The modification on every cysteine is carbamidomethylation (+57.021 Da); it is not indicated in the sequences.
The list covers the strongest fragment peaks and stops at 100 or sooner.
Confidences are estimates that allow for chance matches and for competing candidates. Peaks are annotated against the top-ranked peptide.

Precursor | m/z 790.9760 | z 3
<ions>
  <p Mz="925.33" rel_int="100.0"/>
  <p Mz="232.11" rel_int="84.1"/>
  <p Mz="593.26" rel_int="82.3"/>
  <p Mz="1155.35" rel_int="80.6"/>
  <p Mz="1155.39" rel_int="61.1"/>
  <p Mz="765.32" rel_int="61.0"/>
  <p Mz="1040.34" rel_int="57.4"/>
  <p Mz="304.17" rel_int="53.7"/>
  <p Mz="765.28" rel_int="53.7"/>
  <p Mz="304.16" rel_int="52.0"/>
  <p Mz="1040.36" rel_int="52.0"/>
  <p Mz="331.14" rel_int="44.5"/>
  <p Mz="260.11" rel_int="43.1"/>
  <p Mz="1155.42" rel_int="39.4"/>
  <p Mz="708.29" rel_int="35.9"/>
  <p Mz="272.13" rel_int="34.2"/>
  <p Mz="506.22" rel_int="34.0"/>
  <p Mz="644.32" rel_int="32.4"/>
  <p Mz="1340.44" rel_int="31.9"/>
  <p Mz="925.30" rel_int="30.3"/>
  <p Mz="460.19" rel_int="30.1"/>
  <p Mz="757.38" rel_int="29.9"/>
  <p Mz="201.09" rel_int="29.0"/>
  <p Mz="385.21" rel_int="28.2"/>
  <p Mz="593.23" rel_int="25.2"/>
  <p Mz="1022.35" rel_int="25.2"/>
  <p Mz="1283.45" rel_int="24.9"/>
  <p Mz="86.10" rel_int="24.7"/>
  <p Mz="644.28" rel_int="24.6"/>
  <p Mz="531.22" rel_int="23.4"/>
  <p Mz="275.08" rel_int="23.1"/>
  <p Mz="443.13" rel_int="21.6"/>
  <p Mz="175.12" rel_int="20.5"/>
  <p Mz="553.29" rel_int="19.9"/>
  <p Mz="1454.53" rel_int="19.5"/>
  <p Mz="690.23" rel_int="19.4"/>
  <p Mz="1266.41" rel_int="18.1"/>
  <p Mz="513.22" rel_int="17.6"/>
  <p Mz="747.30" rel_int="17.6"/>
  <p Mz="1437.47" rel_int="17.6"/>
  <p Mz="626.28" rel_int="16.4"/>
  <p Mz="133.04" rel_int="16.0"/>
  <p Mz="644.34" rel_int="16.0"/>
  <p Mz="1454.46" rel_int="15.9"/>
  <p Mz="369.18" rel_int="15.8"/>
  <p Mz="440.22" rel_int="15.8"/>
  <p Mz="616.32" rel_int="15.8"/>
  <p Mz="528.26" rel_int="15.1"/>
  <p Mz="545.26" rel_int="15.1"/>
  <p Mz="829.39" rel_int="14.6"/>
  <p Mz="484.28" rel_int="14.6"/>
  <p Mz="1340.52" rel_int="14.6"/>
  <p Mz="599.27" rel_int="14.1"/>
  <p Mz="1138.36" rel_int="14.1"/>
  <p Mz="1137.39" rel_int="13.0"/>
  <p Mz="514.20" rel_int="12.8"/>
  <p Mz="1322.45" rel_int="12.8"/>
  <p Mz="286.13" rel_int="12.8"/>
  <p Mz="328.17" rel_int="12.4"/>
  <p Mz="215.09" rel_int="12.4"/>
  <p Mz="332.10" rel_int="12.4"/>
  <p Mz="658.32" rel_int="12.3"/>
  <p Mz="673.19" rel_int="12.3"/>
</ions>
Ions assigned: 175.12 [y1], 304.16 [y2], 506.22 [y4], 593.26 [y5], 925.33 [y8], 1040.36 [y9], 1155.39 [y10], 1283.45 [y11], 1340.44 [y12], 1454.53 [y13], 260.11 [b2], 331.14 [b3], 460.19 [b4], 531.22 [b5], 644.32 [b6], 757.38 [b7], 201.09 [y3-H2O++], 747.30 [y7-H2O], 1022.35 [y9-H2O], 1137.39 [y10-H2O], 1138.36 [y10-NH3], 1266.41 [y11-NH3], 1322.45 [y12-H2O], 1437.47 [y13-NH3], 513.22 [b5-H2O], 133.04 [a1], 232.11 [a2], 275.08 [int. CN], 385.21 [int. AEAL]
Rank 1: CVAEALLCNGQDDCGDSSDER
Chance of being right: 99%
Calculated monoisotopic mass: 2369.9158 Da
Mass error: -4.1 ppm
Share of listed intensity explained: 54%
Protein's organism: Homo sapiens
Stretches of unproven order: C1-V2, C14-D16, S18-D19

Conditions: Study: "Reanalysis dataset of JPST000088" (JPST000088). The sample comes from Homo sapiens. Raw data were re-searched with three search engines and a combined score under target-decoy FDR control. Runs are repeated analyses of the same fibroblast line, with no experimental groups. The enzyme used for digestion was trypsin. The mass spectrometer used for acquisition was TripleTOF 5600.